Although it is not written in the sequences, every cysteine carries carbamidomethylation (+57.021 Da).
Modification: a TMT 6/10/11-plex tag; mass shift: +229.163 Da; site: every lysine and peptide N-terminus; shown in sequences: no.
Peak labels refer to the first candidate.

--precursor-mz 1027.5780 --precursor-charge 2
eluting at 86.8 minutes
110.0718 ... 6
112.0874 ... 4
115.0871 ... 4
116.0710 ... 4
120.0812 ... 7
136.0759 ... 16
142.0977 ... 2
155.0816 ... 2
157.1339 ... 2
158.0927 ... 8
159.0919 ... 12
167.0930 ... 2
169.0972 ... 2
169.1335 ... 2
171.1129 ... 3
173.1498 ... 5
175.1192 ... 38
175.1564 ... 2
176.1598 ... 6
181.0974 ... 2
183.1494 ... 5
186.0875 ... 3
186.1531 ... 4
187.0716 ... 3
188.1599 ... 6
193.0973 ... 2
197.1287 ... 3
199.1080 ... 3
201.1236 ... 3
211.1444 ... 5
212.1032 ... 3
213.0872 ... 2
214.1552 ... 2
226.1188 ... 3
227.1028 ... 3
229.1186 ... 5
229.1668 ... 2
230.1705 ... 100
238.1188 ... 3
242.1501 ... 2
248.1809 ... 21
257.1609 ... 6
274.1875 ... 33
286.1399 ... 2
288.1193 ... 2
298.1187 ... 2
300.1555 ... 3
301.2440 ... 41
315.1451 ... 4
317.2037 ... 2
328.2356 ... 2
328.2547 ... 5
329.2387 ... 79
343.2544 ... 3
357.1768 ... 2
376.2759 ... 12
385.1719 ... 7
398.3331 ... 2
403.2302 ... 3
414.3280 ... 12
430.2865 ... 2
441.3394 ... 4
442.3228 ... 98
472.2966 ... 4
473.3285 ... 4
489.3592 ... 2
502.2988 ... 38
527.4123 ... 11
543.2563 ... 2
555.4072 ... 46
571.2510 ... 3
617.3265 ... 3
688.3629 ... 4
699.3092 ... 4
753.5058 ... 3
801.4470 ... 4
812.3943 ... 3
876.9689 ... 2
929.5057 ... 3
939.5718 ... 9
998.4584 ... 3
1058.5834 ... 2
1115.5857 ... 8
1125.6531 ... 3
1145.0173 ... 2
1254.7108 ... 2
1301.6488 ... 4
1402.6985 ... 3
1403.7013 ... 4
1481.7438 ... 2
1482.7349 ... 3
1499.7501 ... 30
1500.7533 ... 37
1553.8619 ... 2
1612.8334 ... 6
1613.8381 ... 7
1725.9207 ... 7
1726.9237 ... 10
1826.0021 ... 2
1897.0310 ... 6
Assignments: {"175.1192": "y1+ +R", "274.1875": "y2+ +V", "403.2302": "y3+ +E", "502.2988": "y4+ +V", "617.3265": "y5+ +D", "688.3629": "y6+ +A", "801.4470": "y7+ +L", "929.5057": "y8+ +Q", "1115.5857": "y9+ +W", "1301.6488": "y11+ +GE", "1402.6985": "y12+ +T", "1499.7501": "y13+ +P", "1612.8334": "y14+ +L", "1725.9207": "y15+ +L", "329.2387": "b1+ +V", "442.3228": "b2+ +L", "555.4072": "b3+ +L", "753.5058": "b5+ +PT", "939.5718": "b7+ +GE", "1125.6531": "b8+ +W", "158.0927": "y1-NH3+", "257.1609": "y2-NH3+", "1481.7438": "y13-H2O+", "1482.7349": "y13-NH3+", "301.2440": "a1+", "414.3280": "a2+", "527.4123": "a3+", "171.1129": "internal PT-CO", "181.0974": "internal PT-H2O", "183.1494": "internal LP-CO", "187.0716": "internal GE", "199.1080": "internal PT", "201.1236": "internal VE-CO", "211.1444": "internal LP", "214.1552": "internal QL-CO", "229.1186": "internal VE", "242.1501": "internal QL", "286.1399": "internal ADV", "288.1193": "internal TGE", "300.1555": "internal LAD", "315.1451": "internal WQ", "385.1719": "internal PTGE", "571.2510": "internal PTGEW", "699.3092": "internal PTGEWQ", "112.0874": "imm. R-NH3", "159.0919": "imm. W", "230.1705": "cleaved tag", "1403.7013": "y12+ isotope", "1500.7533": "y13+ isotope", "1613.8381": "y14+ isotope", "1726.9237": "y15+ isotope"}
Possible peptides:
1) VLLPTGEWQLADVEVR (secure, 99%)
PTMs: only the fixed ones; Monoisotopic mass: 2053.1411 Da; Share of listed intensity explained: 79%; Backbone bonds with an ion: 14 of 15; Taxon: Synechococcus elongatus; Precursor neutral mass: 2053.141 Da; Residues the ladder does not order: G6-E7

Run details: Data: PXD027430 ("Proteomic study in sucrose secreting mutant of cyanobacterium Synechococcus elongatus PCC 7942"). Sample: Synechococcus elongatus PCC 7942 = FACHB-805. Digestion: trypsin. Acquisition instrument: Q Exactive HF.